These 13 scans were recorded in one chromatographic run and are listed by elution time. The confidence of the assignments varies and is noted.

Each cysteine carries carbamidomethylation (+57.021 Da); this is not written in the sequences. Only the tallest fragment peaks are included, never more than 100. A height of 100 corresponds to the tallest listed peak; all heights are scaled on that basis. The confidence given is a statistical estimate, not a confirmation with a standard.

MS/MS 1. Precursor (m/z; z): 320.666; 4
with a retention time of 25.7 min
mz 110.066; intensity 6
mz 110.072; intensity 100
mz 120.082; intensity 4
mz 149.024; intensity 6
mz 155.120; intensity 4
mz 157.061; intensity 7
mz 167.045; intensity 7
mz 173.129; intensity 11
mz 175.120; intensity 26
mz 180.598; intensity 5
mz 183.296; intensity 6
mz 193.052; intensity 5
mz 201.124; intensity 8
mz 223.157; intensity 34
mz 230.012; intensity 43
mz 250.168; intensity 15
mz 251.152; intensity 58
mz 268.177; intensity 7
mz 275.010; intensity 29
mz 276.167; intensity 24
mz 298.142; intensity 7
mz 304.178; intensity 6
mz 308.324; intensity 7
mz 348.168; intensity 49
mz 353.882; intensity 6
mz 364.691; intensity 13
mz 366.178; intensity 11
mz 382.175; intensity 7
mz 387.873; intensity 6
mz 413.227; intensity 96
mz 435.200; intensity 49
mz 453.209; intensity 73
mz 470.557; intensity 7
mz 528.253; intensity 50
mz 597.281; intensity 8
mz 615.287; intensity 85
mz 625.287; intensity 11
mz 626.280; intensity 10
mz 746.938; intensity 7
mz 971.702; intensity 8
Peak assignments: {"110.072": "imm. H", "173.129": "int LS-CO", "175.120": "y1", "201.124": "int LS", "223.157": "a2", "251.152": "b2", "276.167": "y2", "348.168": "b3-H2O", "364.691": "y6++", "366.178": "b3", "413.227": "y3", "435.200": "b4-H2O", "453.209": "b4", "528.253": "y4", "597.281": "y5-H2O", "615.287": "y5"}
Proposed peptide: HLDSVLSDHTR
ID confidence: confident, 99%
Intensity explained: 75%; Bond coverage: 9 of 10; Protein match: WASH complex subunit 4 (WASHC4, Q2M389); Location: 972-982

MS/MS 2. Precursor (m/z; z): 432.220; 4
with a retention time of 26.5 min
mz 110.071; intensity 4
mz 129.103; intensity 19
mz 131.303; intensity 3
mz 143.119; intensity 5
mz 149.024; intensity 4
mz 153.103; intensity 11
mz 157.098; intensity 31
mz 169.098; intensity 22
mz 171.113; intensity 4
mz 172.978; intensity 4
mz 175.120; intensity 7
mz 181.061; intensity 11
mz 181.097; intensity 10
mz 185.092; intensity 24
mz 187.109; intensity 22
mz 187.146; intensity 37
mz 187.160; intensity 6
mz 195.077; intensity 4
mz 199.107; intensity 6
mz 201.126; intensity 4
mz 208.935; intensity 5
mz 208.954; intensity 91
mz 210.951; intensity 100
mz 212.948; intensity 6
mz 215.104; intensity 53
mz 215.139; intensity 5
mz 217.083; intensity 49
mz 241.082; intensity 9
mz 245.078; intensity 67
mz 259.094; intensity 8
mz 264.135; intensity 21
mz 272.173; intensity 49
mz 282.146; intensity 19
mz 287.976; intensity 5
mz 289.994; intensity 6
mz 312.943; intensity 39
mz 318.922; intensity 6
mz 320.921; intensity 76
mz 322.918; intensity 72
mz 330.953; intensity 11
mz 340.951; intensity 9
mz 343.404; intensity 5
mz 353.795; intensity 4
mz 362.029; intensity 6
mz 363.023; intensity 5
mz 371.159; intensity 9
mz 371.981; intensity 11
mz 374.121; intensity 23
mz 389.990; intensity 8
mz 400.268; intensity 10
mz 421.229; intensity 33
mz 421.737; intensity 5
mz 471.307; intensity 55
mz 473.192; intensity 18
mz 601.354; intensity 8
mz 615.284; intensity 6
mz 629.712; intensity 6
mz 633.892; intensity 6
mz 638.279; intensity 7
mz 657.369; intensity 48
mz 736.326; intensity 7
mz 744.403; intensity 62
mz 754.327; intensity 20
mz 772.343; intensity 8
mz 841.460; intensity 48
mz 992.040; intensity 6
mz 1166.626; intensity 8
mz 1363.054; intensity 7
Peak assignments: {"175.120": "y1", "187.109": "a2", "215.104": "b2", "272.173": "y2", "371.159": "int PSGE", "374.121": "int DEE", "400.268": "y3", "421.229": "y8++", "471.307": "y4", "473.192": "b4", "657.369": "y6", "744.403": "y7", "754.327": "b7-H2O", "772.343": "b7", "841.460": "y8"}
Proposed peptide: VDEEPTTLPSGEAKPR
ID confidence: probable, 90%
Intensity explained: 34%; Bond coverage: 10 of 15

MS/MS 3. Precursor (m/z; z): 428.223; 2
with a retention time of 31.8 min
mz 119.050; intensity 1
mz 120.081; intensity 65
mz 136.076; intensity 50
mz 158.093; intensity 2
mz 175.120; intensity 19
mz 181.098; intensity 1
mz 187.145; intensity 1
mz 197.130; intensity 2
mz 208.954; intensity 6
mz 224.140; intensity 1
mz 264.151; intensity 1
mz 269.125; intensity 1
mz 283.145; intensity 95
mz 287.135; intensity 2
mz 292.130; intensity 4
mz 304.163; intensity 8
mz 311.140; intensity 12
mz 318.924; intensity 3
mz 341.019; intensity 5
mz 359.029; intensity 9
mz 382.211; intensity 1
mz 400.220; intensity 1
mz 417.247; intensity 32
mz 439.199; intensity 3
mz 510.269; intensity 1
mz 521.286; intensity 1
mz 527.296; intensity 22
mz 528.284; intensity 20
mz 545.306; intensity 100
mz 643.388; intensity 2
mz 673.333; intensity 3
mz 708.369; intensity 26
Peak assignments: {"120.081": "imm. F", "136.076": "imm. Y", "158.093": "y1-NH3", "175.120": "y1", "264.151": "y4-H2O++", "283.145": "a2", "287.135": "y2-NH3", "292.130": "int YQ", "304.163": "y2", "311.140": "b2", "400.220": "y3-NH3", "417.247": "y3", "439.199": "b3", "527.296": "y4-H2O", "528.284": "y4-NH3", "545.306": "y4", "708.369": "y5"}
Proposed peptide: FYQLER
ID confidence: confident, 99%
Intensity explained: 92%; Bond coverage: 5 of 5

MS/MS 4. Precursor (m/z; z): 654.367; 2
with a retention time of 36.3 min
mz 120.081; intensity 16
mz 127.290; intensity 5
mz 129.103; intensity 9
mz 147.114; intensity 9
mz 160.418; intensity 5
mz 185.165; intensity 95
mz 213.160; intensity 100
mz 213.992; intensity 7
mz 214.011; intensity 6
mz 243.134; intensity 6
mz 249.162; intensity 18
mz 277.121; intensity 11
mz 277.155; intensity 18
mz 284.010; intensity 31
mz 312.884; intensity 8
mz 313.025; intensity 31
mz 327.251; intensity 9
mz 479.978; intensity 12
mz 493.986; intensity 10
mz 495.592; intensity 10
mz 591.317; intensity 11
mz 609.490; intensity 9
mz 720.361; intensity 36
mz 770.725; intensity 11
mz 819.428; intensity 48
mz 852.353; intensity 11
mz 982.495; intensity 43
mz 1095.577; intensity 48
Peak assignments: {"129.103": "y1-H2O", "147.114": "y1", "185.165": "a2", "213.160": "b2", "249.162": "int IY-CO", "277.155": "int IY", "591.317": "y5", "720.361": "y6", "819.428": "y7", "982.495": "y8", "1095.577": "y9"}
Proposed peptide: IVIYVQ[Deamidated]QTTNK
ID confidence: probable, 85%
Other possibilities: IVIYVQQTTN[Deamidated]K [unlikely, 10%]
The fragments leave the site open.
Intensity explained: 69%; Bond coverage: 6 of 10; Protein match: Rab GTPase-activating protein 1 (RABGAP1, Q9Y3P9); Location: 329-339

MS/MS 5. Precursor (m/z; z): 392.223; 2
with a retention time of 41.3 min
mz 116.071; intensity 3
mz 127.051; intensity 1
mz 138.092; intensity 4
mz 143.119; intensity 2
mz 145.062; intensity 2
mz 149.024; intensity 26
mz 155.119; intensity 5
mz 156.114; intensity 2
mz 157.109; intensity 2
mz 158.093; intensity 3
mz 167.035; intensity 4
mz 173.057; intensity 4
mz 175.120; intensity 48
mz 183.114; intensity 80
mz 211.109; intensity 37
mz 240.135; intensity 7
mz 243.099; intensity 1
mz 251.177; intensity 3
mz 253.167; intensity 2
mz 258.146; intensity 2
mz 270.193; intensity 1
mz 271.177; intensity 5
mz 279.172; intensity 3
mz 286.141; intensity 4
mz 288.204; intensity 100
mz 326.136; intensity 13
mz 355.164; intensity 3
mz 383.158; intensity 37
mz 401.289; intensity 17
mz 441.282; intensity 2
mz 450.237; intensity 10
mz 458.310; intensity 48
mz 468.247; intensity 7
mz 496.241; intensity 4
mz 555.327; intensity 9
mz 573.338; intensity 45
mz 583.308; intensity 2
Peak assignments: {"145.062": "int DG-CO", "157.109": "y1-H2O", "158.093": "y1-NH3", "173.057": "int DG", "175.120": "y1", "183.114": "a2", "211.109": "b2", "270.193": "y2-H2O", "271.177": "y2-NH3", "286.141": "int DGL", "288.204": "y2", "326.136": "b3", "355.164": "a4", "383.158": "b4", "401.289": "y3", "441.282": "y4-NH3", "458.310": "y4", "468.247": "a5", "496.241": "b5", "555.327": "y5-H2O", "573.338": "y5"}
Proposed peptide: [Gln->pyro-Glu]-QVDGLIR
ID confidence: confident, 99%
Intensity explained: 86%; Bond coverage: 5 of 6

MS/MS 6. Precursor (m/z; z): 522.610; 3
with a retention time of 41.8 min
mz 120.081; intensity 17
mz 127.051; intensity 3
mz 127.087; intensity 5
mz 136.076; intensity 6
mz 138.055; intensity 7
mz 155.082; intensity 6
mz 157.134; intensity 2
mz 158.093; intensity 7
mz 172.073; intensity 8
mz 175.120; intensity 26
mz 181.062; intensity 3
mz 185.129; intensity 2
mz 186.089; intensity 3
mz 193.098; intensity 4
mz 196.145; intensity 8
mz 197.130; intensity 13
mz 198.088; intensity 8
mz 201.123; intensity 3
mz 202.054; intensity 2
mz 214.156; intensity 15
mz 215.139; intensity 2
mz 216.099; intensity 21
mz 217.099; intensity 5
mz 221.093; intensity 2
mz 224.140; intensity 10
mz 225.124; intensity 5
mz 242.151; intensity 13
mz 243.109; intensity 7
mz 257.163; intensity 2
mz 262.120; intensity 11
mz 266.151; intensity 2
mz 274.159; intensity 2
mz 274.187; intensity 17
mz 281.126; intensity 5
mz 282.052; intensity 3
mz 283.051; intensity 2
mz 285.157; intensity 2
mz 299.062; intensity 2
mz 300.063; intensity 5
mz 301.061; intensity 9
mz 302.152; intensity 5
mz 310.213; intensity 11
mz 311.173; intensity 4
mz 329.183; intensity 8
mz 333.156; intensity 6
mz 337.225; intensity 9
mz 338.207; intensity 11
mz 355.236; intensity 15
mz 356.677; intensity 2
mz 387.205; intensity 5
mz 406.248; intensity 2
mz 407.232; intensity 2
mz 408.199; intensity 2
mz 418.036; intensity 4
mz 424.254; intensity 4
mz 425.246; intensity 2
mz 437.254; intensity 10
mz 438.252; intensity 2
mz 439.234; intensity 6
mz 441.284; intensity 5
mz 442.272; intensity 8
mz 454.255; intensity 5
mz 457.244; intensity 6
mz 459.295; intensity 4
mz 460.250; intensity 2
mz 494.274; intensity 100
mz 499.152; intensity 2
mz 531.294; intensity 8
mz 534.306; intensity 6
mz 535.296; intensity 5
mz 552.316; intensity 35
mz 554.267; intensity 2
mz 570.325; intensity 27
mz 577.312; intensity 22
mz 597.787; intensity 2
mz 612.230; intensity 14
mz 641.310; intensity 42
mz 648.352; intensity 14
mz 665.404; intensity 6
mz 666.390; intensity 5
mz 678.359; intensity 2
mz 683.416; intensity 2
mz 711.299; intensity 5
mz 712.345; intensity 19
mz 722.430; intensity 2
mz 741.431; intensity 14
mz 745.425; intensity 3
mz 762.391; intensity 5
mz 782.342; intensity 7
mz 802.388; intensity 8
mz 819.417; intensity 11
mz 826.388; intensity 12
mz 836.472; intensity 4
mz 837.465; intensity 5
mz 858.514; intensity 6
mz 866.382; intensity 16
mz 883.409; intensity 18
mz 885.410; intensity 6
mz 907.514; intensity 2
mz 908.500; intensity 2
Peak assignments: {"136.076": "imm. Y", "158.093": "y1-NH3", "172.073": "int GN", "175.120": "y1", "186.089": "int NA", "193.098": "int GY-CO", "198.088": "int SQ-H2O", "201.123": "int IS", "214.156": "a2", "216.099": "int SQ", "217.099": "int SQ 13C", "221.093": "int GY", "224.140": "b2-H2O", "225.124": "b2-NH3", "242.151": "b2", "243.109": "int GNA", "257.163": "y2-NH3", "274.187": "y2", "285.157": "int IGN", "311.173": "int ISQ-H2O", "329.183": "int ISQ", "337.225": "b3-H2O", "338.207": "b3-NH3", "355.236": "b3", "356.677": "y6++", "424.254": "b4-H2O", "425.246": "b4-NH3", "437.254": "y3", "442.272": "b4", "494.274": "y4", "552.316": "b5-H2O", "554.267": "y10-NH3++", "570.325": "b5", "577.312": "y5-CH4SO", "597.787": "y11-NH3++", "641.310": "y5", "648.352": "y6-CH4SO", "665.404": "b6-H2O", "666.390": "b6-NH3", "683.416": "b6", "712.345": "y6", "722.430": "b7-H2O", "762.391": "y7-CH4SO", "819.417": "y8-CH4SO", "826.388": "y7", "836.472": "b8-H2O", "866.382": "y8-NH3", "883.409": "y8", "907.514": "b9-H2O", "908.500": "b9-NH3"}
Proposed peptide: QLISQIGNAM[Oxidation]GYVR
ID confidence: confident, 99%
Intensity explained: 68%; Bond coverage: 12 of 13; Protein match: WASH complex subunit 4 (WASHC4, Q2M389); Location: 914-927

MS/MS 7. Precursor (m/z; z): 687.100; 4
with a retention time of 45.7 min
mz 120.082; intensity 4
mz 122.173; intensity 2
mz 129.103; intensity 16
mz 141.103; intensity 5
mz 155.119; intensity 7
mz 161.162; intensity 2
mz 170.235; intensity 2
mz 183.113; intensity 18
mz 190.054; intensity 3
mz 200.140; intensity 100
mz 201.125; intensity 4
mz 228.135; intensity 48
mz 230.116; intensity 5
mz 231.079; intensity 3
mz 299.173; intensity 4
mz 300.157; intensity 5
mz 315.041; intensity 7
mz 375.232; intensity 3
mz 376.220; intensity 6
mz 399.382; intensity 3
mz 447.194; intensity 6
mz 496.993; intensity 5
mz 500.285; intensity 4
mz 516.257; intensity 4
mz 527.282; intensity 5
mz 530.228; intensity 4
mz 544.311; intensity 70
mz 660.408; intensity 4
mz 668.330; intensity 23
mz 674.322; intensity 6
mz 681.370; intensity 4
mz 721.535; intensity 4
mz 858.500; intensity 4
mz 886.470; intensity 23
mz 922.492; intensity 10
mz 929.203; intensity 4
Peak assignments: {"129.103": "y1-H2O", "200.140": "a2", "228.135": "b2", "230.116": "int TQ", "299.173": "b3", "300.157": "int IAD", "376.220": "y3", "447.194": "int ADLM[Oxidation]", "527.282": "b5", "544.311": "y5", "674.322": "b6", "886.470": "y16++"}
Proposed peptide: NIADLM[Oxidation]TQAGVEELESENKIPATQK
ID confidence: probable, 90%
Intensity explained: 69%; Bond coverage: 7 of 24; Protein match: Heat shock factor-binding protein 1 (HSBP1, O75506); Location: 51-75

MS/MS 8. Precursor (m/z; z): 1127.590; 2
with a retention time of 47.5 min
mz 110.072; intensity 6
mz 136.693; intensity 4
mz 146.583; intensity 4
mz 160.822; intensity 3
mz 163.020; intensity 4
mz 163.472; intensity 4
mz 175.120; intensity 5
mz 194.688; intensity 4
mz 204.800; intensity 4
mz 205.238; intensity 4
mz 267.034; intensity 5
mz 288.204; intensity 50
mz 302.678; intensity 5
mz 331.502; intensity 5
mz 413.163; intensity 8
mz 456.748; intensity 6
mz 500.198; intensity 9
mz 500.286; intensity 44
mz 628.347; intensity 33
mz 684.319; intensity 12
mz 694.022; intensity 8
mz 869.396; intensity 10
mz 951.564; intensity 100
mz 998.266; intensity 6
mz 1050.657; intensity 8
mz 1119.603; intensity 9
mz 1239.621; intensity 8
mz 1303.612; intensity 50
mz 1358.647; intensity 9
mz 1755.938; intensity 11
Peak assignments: {"110.072": "imm. H", "175.120": "y1", "288.204": "y2", "413.163": "b3", "500.198": "b4", "500.286": "y4", "628.347": "y5", "684.319": "b6", "869.396": "b8", "951.564": "y8", "1239.621": "b12-CH4SO", "1303.612": "b12"}
Proposed peptide: M[Oxidation]QHSLAGQTYAVPLIQPDLR
ID confidence: probable, 90%
Intensity explained: 76%; Bond coverage: 9 of 19

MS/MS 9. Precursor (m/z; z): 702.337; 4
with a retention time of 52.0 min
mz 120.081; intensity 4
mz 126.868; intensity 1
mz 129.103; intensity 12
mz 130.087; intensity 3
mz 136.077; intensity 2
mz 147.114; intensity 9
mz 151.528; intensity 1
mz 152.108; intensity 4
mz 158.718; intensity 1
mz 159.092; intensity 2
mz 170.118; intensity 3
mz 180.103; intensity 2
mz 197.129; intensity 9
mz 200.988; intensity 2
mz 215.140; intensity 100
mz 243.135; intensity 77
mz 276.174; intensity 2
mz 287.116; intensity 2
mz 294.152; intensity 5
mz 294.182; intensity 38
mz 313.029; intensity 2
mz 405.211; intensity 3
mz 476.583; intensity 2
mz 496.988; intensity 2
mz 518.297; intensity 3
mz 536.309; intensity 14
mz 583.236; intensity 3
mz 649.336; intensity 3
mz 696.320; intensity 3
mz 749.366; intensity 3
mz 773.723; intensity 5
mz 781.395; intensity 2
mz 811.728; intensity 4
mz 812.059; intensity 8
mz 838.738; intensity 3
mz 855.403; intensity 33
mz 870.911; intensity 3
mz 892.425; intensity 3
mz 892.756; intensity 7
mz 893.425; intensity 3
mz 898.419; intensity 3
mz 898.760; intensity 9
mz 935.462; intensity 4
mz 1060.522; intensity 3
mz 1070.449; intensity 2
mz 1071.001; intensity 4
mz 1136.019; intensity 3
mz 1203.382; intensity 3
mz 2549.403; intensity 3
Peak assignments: {"120.081": "imm. F", "129.103": "y1-H2O", "130.087": "y1-NH3", "147.114": "y1", "215.140": "a2", "243.135": "b2", "276.174": "y2-H2O", "294.182": "y2", "405.211": "y3-H2O", "518.297": "y4-H2O", "536.309": "y4", "811.728": "y19+++", "812.059": "y19+++ 13C", "855.403": "y20+++", "870.911": "y13++", "898.419": "y21+++", "898.760": "y21+++ 13C", "1136.019": "b18++"}
Proposed peptide: LEMDAQHIKDEFFHEREDLEFK
ID confidence: probable, 90%
Intensity explained: 78%; Bond coverage: 7 of 21; Protein match: GRIP and coiled-coil domain-containing protein 2 (GCC2, Q8IWJ2); Location: 365-386

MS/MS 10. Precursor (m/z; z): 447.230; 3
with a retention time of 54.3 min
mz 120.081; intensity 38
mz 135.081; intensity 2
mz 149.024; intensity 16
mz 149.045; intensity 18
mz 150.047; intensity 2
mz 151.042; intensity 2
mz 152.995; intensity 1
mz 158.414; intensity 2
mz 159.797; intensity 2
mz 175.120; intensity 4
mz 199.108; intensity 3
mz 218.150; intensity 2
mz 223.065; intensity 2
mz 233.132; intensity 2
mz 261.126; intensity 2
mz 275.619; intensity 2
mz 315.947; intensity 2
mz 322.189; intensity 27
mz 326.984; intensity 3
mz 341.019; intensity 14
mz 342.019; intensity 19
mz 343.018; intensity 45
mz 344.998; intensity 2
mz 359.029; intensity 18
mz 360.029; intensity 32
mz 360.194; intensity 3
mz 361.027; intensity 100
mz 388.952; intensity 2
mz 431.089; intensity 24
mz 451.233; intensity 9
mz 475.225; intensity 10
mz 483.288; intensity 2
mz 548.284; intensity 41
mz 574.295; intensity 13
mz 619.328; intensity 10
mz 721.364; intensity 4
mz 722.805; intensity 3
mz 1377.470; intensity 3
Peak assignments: {"120.081": "imm. F", "175.120": "y1", "233.132": "a2", "261.126": "b2", "322.189": "y2", "360.194": "b3", "451.233": "y3", "475.225": "b4", "548.284": "y4", "574.295": "b5", "619.328": "y5", "721.364": "b6"}
Proposed peptide: M[Oxidation]LVDVFAPEFR
ID confidence: confident, 99%
Intensity explained: 34%; Bond coverage: 9 of 10; Protein match: WASH complex subunit 4 (WASHC4, Q2M389); Location: 993-1003

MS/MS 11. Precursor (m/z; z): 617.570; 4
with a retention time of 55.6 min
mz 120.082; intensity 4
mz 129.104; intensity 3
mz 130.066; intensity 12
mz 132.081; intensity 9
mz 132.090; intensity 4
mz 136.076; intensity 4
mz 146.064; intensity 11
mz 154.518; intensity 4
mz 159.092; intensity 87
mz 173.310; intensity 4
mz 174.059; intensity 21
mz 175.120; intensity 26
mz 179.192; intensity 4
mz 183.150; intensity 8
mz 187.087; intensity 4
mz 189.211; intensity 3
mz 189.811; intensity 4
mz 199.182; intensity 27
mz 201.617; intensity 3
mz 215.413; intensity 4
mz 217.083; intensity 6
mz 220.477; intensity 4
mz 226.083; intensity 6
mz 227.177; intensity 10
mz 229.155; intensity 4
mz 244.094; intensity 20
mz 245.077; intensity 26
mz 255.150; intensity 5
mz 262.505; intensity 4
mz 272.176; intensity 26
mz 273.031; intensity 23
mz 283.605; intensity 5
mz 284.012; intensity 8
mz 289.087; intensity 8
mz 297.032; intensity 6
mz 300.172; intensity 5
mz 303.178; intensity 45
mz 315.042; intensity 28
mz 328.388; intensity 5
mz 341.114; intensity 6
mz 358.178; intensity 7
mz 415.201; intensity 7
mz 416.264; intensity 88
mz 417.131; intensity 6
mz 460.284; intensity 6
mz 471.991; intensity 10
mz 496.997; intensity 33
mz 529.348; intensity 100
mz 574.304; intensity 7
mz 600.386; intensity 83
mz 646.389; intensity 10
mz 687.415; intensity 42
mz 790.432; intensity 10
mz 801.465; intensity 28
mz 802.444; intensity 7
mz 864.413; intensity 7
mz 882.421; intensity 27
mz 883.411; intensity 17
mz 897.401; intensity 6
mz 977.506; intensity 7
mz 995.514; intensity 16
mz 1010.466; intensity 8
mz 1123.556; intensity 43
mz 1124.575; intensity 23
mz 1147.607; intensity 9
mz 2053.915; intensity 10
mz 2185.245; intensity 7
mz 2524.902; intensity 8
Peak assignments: {"159.092": "imm. W", "175.120": "y1", "199.182": "a2", "227.177": "b2", "244.094": "int DQ", "272.176": "int WI-CO", "300.172": "int WI", "303.178": "y2", "415.201": "int WID", "416.264": "y3", "529.348": "y4", "600.386": "y5", "687.415": "y6", "801.465": "y7", "864.413": "b8-H2O", "882.421": "b8", "977.506": "b9-H2O", "995.514": "b9", "1123.556": "b10"}
Proposed peptide: ILNAHMDSLQWIDQNSALLQR with an M+1 precursor
ID confidence: probable, 85%
Intensity explained: 61%; Bond coverage: 11 of 20; Protein match: Nuclear pore glycoprotein p62 (NUP62, P37198); Location: 477-497

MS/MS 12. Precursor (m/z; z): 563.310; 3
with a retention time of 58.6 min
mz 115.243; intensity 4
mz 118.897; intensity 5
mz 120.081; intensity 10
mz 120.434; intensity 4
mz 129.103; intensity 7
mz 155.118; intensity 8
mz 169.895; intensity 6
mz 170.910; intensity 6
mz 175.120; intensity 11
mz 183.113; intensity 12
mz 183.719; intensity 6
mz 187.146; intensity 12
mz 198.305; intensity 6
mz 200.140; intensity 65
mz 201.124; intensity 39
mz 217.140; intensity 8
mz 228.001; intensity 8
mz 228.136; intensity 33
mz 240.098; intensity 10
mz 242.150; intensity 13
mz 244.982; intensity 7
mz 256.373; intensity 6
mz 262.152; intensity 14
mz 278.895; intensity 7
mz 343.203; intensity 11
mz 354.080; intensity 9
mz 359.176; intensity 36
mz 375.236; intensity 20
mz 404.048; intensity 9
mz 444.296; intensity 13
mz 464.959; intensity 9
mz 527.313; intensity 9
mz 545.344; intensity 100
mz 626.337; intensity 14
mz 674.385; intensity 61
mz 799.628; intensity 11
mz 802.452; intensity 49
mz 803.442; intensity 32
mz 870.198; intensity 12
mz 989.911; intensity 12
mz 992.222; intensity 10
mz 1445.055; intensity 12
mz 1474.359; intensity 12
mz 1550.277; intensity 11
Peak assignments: {"175.120": "y1", "183.113": "int LS-H2O", "200.140": "a2", "201.124": "int LS", "228.136": "b2", "262.152": "y2", "359.176": "b3", "375.236": "y3", "545.344": "y5", "626.337": "b6-H2O", "674.385": "y6", "802.452": "y7"}
Proposed peptide: NLMLATLQ[Deamidated]QEGLLSR
ID confidence: possible, 45%
Other possibilities: NLMLATLQQEGLLSR with an M+1 precursor [unlikely, 25%]; NLMLATLQQ[Deamidated]EGLLSR [unlikely, 25%]
Protein match: Coiled-coil alpha-helical rod protein 1 (CCHCR1, Q8TD31); Location: 681-695

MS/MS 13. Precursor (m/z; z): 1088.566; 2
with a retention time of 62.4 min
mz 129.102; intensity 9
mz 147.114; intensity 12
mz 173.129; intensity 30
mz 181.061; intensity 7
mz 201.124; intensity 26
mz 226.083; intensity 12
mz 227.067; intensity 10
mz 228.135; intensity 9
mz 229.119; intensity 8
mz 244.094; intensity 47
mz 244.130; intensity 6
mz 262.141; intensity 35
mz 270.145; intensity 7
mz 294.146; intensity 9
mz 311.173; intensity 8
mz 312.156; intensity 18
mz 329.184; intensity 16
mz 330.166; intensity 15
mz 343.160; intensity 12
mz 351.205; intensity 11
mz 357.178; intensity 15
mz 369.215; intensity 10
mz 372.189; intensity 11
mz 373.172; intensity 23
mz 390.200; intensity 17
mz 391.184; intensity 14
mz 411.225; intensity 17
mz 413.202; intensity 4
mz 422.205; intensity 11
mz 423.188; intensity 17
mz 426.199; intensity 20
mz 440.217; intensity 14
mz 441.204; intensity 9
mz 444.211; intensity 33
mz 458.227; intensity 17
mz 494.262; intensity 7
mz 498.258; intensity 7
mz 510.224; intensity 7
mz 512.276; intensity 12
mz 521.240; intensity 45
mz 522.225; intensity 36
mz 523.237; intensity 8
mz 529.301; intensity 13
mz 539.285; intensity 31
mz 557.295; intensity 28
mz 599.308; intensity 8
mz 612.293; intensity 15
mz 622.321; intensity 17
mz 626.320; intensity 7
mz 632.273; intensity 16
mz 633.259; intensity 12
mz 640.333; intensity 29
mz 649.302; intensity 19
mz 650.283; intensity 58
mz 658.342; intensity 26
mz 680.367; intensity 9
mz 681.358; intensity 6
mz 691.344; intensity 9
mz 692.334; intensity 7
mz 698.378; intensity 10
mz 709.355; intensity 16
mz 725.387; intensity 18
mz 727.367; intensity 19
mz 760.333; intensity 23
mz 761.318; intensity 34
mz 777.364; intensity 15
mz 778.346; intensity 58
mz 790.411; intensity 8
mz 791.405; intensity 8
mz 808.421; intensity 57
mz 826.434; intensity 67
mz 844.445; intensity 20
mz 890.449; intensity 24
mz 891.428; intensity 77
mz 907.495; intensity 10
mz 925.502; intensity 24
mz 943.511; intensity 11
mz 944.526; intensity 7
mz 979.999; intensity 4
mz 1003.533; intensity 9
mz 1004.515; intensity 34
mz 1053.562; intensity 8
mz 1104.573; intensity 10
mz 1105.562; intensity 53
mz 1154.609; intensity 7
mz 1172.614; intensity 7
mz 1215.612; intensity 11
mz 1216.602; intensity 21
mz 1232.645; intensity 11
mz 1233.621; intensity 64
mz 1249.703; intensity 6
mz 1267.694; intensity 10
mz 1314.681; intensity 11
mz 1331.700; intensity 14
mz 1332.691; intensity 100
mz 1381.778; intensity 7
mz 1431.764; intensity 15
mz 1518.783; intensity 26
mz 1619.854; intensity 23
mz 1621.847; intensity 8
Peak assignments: {"129.102": "y1-H2O", "147.114": "y1", "173.129": "a2", "201.124": "b2", "228.135": "int VQ", "229.119": "int DL", "244.094": "int QD", "244.130": "y2-H2O", "262.141": "y2", "311.173": "b3-H2O", "312.156": "b3-NH3", "329.184": "b3", "330.166": "int DLT", "343.160": "int VQD", "357.178": "int QDL", "372.189": "y3-H2O", "373.172": "y3-NH3", "390.200": "y3", "426.199": "b4-H2O", "444.211": "b4", "458.227": "int QDLT", "521.240": "y4", "529.301": "a5", "539.285": "b5-H2O", "557.295": "b5", "632.273": "y5-H2O", "633.259": "y5-NH3", "640.333": "b6-H2O", "650.283": "y5", "658.342": "b6", "727.367": "b7-H2O", "760.333": "y6-H2O", "761.318": "y6-NH3", "778.346": "y6", "826.434": "b8-H2O", "844.445": "b8", "891.428": "y7", "925.502": "b9-H2O", "943.511": "b9", "979.999": "y17-NH3++", "1004.515": "y8", "1053.562": "b10-H2O", "1105.562": "y9", "1154.609": "b11-H2O", "1172.614": "b11", "1215.612": "y10-H2O", "1216.602": "y10-NH3", "1233.621": "y10", "1267.694": "b12-H2O", "1314.681": "y11-H2O", "1332.691": "y11", "1381.778": "b13-NH3", "1431.764": "y12", "1518.783": "y13", "1619.854": "y14"}
Proposed peptide: TVQDLTSVVQTLLQQ[Deamidated]MQDK
ID confidence: possible, 55%
Other possibilities: TVQDLTSVVQTLLQQMQ[Deamidated]DK [unlikely, 35%]; TVQDLTSVVQTLLQ[Deamidated]QMQDK [unlikely, 10%]
The fragments leave the site open.
Protein match: Heat shock factor-binding protein 1 (HSBP1, O75506); Location: 8-26

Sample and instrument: The sample analysed here came from Homo sapiens. Peptides were generated by digestion with trypsin. How were the ions fragmented? By HCD.